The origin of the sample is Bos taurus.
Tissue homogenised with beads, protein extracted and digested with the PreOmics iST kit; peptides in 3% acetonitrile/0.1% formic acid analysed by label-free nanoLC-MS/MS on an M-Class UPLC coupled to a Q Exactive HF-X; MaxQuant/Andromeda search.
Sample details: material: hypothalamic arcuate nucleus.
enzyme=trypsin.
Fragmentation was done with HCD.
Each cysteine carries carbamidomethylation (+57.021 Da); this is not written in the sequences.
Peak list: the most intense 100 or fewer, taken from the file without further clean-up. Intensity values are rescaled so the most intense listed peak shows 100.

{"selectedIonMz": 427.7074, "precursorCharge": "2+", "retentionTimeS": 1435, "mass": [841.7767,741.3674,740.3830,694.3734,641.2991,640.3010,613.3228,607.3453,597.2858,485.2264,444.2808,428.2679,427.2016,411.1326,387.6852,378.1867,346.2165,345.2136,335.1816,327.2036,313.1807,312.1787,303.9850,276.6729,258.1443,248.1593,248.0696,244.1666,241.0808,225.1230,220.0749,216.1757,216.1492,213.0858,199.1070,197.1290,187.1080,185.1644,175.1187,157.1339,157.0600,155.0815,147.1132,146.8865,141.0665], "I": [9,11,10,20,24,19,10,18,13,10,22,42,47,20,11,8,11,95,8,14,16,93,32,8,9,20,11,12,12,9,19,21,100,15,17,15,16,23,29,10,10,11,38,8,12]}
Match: CSYVPTK
Certainty: secure
Elemental formula: C37H59N9O12S | Theoretical neutral mass: 853.4004 Da | Error: -0.2 ppm | Share of listed intensity explained: 29% | Cleavages seen: 6 of 6 | Organism: Bos taurus
Assignments: 147.11 [y1]; 248.16 [y2]; 345.21 [y3]; 444.28 [y4]; 607.35 [y5]; 694.37 [y6]; 248.07 [b2]; 411.13 [b3]; 327.20 [y3-18]; 220.07 [a2]; 346.22 [y3+i]